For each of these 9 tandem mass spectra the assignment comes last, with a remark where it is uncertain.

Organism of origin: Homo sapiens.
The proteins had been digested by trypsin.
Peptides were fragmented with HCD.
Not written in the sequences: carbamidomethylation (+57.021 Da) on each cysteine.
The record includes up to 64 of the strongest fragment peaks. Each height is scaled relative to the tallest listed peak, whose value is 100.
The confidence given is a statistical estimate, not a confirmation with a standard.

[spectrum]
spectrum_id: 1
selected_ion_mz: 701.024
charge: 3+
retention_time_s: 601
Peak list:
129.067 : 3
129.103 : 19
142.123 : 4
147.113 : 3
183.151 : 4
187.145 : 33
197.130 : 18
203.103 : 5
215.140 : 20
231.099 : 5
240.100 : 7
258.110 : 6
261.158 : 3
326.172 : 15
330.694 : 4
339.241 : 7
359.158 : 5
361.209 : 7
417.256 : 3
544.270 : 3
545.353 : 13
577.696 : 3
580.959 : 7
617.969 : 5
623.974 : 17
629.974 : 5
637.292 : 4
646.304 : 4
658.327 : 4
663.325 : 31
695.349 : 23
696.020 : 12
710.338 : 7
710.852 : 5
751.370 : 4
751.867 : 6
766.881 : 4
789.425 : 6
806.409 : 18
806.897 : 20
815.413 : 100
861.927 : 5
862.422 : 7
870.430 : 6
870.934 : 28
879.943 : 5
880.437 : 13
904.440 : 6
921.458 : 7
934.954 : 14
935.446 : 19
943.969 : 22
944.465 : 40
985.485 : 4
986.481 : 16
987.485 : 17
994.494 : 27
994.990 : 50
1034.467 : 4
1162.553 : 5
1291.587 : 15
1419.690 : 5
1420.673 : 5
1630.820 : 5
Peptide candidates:
- ITEQPLKEEEDEDRKNK: 99%
Assignments: y(1) 147.113, y(2) 261.158, y(4) 545.353, y(5)++ 330.694, y(6) 789.425, y(7) 904.440, y(9) 1162.553, y(10) 1291.587, y(10)++ 646.304, y(11) 1419.690, y(11)++ 710.338, y(12)++ 766.881, y(13)++ 815.413, y(15)++ 943.969, y(16)++ 994.494, y(16)+++ 663.325, b(2) 215.140, y(1)-H2O 129.103, y(10)-H2O++ 637.292, y(13)-H2O++ 806.409, y(13)-NH3++ 806.897, y(14)-H2O++ 870.430, y(14)-NH3++ 870.934, y(15)-H2O++ 934.954, y(15)-NH3++ 935.446, y(16)-H2O++ 985.485, b(2)-H2O 197.130, b(3)-H2O 326.172, a(2) 187.145, p-NH3+++ 695.349, internal-TE-CO 203.103, internal-TE 231.099, internal-EQ-H2O 240.100, internal-EQ 258.110, internal-PLK 339.241, internal-TEQ 359.158, y(15)++ iso1 944.465, y(16)++ iso1 994.990

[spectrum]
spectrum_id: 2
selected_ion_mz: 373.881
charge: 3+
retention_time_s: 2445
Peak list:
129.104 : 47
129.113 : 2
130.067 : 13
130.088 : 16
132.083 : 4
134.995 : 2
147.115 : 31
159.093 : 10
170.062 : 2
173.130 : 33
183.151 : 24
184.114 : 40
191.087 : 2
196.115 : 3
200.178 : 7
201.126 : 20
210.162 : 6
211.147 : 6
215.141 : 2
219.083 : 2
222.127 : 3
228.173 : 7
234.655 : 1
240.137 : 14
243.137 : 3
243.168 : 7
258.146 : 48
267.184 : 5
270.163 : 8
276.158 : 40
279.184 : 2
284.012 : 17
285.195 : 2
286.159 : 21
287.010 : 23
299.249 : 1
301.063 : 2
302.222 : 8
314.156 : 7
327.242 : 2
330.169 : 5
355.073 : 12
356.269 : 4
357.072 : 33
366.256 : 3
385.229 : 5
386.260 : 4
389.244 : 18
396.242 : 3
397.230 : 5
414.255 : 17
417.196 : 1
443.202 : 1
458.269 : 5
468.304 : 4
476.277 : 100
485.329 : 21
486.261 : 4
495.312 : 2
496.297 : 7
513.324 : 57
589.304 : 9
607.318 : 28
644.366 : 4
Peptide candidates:
- KVWVMSLEK: 99%
Assignments: y(1) 147.115, y(2) 276.158, y(3) 389.244, y(4) 476.277, y(5) 607.318, b(2) 228.173, b(3) 414.255, b(4) 513.324, b(5) 644.366, y(1)-H2O 129.104, y(1)-NH3 130.088, y(2)-H2O 258.146, y(4)-H2O 458.269, y(5)-H2O 589.304, b(2)-H2O 210.162, b(2)-NH3 211.147, b(3)-H2O 396.242, b(3)-NH3 397.230, b(4)-H2O 495.312, b(4)-NH3 496.297, a(2) 200.178, a(3) 386.260, a(4) 485.329, internal-SL-CO 173.130, internal-MS-CO 191.087, internal-SL 201.126, internal-LE-CO 215.141, internal-MS 219.083, internal-LE 243.137, internal-VW 286.159, internal-SLE 330.169, internal-VWV 385.229, immonium W 159.093

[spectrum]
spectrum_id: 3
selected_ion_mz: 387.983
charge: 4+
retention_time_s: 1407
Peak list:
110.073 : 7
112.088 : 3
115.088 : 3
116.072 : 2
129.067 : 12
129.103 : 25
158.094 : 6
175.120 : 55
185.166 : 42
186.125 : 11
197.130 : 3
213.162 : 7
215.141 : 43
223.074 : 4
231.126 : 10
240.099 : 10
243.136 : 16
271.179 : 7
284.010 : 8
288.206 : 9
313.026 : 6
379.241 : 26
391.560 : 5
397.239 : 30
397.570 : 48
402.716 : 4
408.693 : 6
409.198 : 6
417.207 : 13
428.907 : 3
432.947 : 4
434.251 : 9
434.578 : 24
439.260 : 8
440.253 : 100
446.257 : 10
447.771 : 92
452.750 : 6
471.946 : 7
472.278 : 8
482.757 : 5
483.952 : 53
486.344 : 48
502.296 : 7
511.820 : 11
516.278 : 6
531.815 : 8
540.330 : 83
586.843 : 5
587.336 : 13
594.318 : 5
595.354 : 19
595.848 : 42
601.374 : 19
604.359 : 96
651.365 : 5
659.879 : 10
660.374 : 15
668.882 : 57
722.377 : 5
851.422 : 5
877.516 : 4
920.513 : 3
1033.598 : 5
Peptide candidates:
- VLEQGKHRDVVIR: 99%
Assignments: y(1) 175.120, y(2) 288.206, y(4) 486.344, y(5) 601.374, y(6)++ 379.241, y(7)++ 447.771, y(8)++ 511.820, y(9)++ 540.330, y(10)++ 604.359, y(11)++ 668.882, y(11)+++ 446.257, y(12)+++ 483.952, b(2) 213.162, y(1)-NH3 158.094, y(2)-NH3 271.179, y(7)-NH3 877.516, y(7)-NH3++ 439.260, y(9)-NH3++ 531.815, y(10)-H2O++ 595.354, y(10)-NH3++ 595.848, y(11)-H2O++ 659.879, y(11)-NH3++ 660.374, a(2) 185.166, internal-GK 186.125, internal-LE-CO 215.141, internal-LE 243.136, internal-HRD 409.198, immonium H 110.073, immonium R-NH3 112.088

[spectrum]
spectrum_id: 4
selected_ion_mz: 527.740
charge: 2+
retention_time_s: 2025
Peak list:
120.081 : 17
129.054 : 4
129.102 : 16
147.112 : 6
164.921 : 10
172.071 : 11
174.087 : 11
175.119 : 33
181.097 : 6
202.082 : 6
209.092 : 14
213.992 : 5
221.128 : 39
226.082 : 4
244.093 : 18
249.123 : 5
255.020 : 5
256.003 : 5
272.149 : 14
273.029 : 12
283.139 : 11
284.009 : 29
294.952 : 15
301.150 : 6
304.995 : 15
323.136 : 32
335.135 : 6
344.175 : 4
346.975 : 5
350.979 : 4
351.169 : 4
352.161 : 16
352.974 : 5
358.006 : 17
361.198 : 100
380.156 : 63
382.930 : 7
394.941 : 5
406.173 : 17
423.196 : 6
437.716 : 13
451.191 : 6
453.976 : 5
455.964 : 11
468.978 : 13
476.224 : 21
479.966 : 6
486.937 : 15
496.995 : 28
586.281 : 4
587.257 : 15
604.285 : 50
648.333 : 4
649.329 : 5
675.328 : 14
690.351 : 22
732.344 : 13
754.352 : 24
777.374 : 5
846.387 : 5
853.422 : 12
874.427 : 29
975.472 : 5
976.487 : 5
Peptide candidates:
- (pyro)-QPNGAQDWR: 99%
Assignments: y(1) 175.119, y(2) 361.198, y(3) 476.224, y(4) 604.285, y(5) 675.328, y(6) 732.344, y(7) 846.387, b(2) 209.092, b(3) 323.136, b(4) 380.156, b(5) 451.191, y(2)-NH3 344.175, y(4)-H2O 586.281, y(4)-NH3 587.257, a(2) 181.097, a(4) 352.161, a(5) 423.196, internal-NG 172.071, internal-QD 244.093

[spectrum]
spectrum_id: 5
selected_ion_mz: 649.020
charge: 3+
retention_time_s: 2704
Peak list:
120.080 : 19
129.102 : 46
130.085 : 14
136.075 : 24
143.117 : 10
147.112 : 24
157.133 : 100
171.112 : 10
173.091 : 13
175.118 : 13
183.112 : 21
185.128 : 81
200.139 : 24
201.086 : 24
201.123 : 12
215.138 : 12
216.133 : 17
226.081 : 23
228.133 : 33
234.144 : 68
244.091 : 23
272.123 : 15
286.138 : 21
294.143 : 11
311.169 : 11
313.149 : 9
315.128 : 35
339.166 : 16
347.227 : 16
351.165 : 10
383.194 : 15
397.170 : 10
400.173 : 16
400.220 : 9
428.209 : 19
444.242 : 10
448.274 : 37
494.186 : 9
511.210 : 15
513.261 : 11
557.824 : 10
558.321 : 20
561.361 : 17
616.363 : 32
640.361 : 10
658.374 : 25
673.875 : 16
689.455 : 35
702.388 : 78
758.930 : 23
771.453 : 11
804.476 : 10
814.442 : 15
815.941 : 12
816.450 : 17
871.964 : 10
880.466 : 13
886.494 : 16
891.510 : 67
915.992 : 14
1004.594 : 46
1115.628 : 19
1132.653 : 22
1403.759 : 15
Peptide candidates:
- IAENLGDVQISDKITISK isolated at M+1: 90%
Assignments: y(1) 147.112, y(2) 234.144, y(3) 347.227, y(4) 448.274, y(5) 561.361, y(6) 689.455, y(7) 804.476, y(8) 891.510, y(9) 1004.594, y(10) 1132.653, y(11)++ 616.363, y(12)++ 673.875, y(13) 1403.759, y(13)++ 702.388, y(14)++ 758.930, y(16)++ 880.466, y(17)++ 915.992, b(2) 185.128, b(4) 428.209, y(1)-H2O 129.102, y(1)-NH3 130.085, y(2)-H2O 216.133, y(10)-NH3 1115.628, y(10)-H2O++ 557.824, y(10)-NH3++ 558.321, y(16)-NH3++ 871.964, a(2) 157.133, a(4) 400.220, internal-LG-CO 143.117, internal-LG 171.112, internal-AE-CO 173.091, internal-IS-H2O 183.112, internal-NL-CO 200.139, internal-AE 201.086, internal-IS 201.123, internal-IT 215.138, internal-EN-H2O 226.081, internal-NL 228.133, internal-EN 244.091, internal-GDV 272.123, internal-LGD 286.138, internal-AEN 315.128, internal-ISDK 444.242

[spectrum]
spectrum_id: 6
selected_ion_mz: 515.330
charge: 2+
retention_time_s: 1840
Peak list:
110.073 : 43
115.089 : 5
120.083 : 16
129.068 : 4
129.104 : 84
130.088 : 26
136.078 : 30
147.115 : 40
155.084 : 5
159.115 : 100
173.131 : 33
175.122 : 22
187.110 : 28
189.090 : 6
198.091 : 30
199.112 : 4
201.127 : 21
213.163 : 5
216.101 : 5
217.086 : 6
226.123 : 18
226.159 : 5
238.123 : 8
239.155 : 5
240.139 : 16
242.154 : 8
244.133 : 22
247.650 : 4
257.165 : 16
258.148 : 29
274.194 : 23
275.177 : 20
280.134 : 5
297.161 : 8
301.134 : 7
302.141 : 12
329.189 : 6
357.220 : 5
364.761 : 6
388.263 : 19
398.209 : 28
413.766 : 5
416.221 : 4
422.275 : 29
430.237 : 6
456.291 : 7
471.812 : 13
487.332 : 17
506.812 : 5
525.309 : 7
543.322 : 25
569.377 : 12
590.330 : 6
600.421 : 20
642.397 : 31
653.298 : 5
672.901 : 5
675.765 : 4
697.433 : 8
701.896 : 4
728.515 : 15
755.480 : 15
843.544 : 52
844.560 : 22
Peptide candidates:
- WN(deam)KIVLKK: 50%
Assignments: y(1) 147.115, y(1)-NH3 130.088, y(7)-NH3++ 413.766, p-NH3++ 506.812

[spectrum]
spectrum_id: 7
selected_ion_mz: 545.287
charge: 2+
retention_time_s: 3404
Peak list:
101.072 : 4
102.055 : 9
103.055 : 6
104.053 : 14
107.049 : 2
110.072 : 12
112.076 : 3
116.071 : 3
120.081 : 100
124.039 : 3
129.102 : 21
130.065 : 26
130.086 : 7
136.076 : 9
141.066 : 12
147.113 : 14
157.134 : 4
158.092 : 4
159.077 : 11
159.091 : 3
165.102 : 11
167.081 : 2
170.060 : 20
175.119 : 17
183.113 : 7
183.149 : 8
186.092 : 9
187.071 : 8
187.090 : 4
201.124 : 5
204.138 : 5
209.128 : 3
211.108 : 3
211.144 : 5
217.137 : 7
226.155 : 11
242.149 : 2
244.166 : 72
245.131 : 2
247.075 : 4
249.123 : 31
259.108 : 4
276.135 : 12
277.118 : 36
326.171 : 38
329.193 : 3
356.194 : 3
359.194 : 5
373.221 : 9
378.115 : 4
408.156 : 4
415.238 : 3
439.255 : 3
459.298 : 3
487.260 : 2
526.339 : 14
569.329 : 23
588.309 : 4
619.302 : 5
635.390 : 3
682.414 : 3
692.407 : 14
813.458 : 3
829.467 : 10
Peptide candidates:
- FQ(deam)MIPLDPK: 99%
Assignments: y(1) 147.113, y(2) 244.166, y(3) 359.194, y(5) 569.329, y(6) 682.414, y(7) 813.458, b(2) 277.118, b(3) 408.156, y(1)-H2O 129.102, y(1)-NH3 130.086, y(2)-H2O 226.155, b(2)-H2O 259.108, a(2) 249.123, internal-IP-CO 183.149, internal-IP 211.144, internal-MI-CO 217.137, internal-MI 245.131, internal-PLD 326.171, internal-IPLD 439.255, immonium M 104.053, immonium F 120.081

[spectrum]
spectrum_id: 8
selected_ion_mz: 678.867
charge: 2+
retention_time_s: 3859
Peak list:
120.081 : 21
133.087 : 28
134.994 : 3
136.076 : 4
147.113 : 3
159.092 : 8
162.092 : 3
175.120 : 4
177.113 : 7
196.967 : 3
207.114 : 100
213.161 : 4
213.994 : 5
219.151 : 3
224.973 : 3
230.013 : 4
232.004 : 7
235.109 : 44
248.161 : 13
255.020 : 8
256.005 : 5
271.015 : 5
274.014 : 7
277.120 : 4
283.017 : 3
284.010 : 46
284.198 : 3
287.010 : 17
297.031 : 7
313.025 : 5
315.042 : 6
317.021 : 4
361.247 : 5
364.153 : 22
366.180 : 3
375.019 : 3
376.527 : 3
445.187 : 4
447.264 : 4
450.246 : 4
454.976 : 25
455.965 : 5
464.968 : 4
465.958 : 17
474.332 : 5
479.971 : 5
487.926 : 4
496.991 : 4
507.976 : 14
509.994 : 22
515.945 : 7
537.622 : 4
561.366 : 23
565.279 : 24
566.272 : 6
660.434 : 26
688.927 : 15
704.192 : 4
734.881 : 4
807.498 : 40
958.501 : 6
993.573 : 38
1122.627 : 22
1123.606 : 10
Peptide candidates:
- SFEWFVSLLTK: 99%
Assignments: y(1) 147.113, y(2) 248.161, y(3) 361.247, y(4) 474.332, y(5) 561.366, y(6) 660.434, y(7) 807.498, y(8) 993.573, y(9) 1122.627, b(2) 235.109, b(3) 364.153, a(2) 207.114, internal-FE 277.120, internal-FVSL 447.264, immonium F 120.081, immonium W 159.092

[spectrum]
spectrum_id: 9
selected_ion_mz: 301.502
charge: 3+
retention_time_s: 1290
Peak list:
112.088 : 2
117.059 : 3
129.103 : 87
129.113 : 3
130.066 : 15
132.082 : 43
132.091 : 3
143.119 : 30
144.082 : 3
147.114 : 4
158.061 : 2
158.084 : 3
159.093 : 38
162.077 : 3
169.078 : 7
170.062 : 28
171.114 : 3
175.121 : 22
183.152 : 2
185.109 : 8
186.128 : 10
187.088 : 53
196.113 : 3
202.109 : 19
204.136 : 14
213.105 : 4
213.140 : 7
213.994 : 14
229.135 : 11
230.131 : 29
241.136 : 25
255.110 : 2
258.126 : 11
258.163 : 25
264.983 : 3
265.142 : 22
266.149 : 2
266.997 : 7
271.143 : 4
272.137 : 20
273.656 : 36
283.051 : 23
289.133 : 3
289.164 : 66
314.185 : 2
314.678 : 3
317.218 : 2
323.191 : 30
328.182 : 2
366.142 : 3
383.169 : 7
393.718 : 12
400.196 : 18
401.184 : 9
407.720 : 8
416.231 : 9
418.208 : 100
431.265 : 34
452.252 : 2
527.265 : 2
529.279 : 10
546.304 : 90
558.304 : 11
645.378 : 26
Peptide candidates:
- AWVKENR: 99%
Assignments: y(1) 175.121, y(2) 289.164, y(3) 418.208, y(4) 546.304, y(4)++ 273.656, y(5) 645.378, y(5)++ 323.191, y(6)++ 416.231, b(2) 258.126, y(2)-NH3 272.137, y(3)-H2O 400.196, y(3)-NH3 401.184, y(4)-NH3 529.279, y(4)-NH3++ 265.142, y(5)-H2O++ 314.185, y(5)-NH3++ 314.678, y(6)-NH3++ 407.720, a(2) 230.131, immonium R-NH3 112.088, immonium R 129.113, immonium W 159.093